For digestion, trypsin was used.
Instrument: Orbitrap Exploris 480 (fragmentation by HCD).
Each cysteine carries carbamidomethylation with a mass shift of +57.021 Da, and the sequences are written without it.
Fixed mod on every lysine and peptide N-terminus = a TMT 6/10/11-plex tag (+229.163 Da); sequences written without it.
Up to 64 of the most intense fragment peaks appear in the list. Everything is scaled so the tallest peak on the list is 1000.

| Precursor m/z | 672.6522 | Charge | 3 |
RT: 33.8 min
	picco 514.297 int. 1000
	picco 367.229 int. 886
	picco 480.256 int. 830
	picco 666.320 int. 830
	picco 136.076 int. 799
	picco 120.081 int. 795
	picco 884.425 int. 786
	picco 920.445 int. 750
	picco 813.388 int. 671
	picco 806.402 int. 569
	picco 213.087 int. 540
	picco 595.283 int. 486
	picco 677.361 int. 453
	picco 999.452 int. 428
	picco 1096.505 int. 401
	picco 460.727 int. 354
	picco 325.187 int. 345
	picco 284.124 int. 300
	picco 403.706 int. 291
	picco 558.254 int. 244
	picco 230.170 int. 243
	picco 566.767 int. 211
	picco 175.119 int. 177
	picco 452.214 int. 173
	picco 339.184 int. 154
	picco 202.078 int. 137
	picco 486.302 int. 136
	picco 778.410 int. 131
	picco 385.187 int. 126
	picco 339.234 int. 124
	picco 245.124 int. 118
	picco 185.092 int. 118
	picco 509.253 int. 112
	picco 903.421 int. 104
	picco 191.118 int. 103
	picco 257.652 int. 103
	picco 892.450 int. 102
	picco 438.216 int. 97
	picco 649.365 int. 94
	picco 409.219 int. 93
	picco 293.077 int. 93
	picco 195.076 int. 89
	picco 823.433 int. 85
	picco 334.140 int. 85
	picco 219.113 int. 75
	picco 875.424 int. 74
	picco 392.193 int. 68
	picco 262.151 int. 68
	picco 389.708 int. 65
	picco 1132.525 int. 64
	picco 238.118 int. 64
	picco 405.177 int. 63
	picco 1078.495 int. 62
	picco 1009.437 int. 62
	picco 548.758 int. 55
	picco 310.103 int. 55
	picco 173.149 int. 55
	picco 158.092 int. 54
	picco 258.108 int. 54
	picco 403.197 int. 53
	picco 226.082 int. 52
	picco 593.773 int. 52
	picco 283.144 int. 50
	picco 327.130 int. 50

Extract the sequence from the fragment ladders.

The uncharged mass of the precursor at m/z 672.6522 (3+) is 2014.935 Da.

y ions, from the C-terminus, starting at water plus a proton (19.018):
y1 175.119: +156.101 = R
y2 262.151: +87.032 = S
y3 409.219: +147.068 = F
y4 480.256: +71.037 = A
y5 595.283: +115.027 = D
y6 666.320: +71.037 = A
y7 813.388: +147.068 = F
y8 884.425: +71.037 = A
y9 999.452: +115.027 = D
y10 1096.505: +97.053 = P
Beyond the last y ion, up to the whole peptide (MH+): 919.44 = an open gap

b series, read from the N-terminus, starting from a proton (1.007):
b1 367.229: +366.222 = H with the terminal +229.16
b2 514.297: +147.068 = F
b3 677.361: +163.064 = Y
b4 806.402: +129.041 = E
b5 920.445: +114.043 = N
b7 1132.525: +212.080 = a gap that could be D + P

The peptide that matches is HFYENPDAFADAFSR, with a calculated mass of 2014.938 Da.

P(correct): 99%
Labelled peaks: 120.081 immonium F, 136.076 immonium Y, 158.092 y1-17, 175.119 y1, 185.092 internal-PD-28, 191.118 internal-AF-28, 213.087 internal-PD, 219.113 internal-AF, 230.170 tag ion, 245.124 y2-17, 257.652 b2^2, 258.108 internal-ADA, 262.151 y2, 284.124 internal-PDA, 327.130 internal-NPD, 334.140 internal-DAF, 339.184 b3^2, 339.234 a1, 367.229 b1, 392.193 y3-17, 403.706 b4^2, 405.177 internal-DAFA, 409.219 y3, 452.214 b5-17^2, 460.727 b5^2, 480.256 y4, 486.302 a2, 509.253 b6^2, 514.297 b2, 548.758 y10^2, 558.254 b7-17^2, 566.767 b7^2, 593.773 b8-17^2, 595.283 y5, 649.365 a3, 666.320 y6, 677.361 b3, 778.410 a4, 806.402 b4, 813.388 y7, 884.425 y8, 892.450 a5, 903.421 b5-17, 920.445 b5, 999.452 y9, 1078.495 y10-18, 1096.505 y10, 1132.525 b7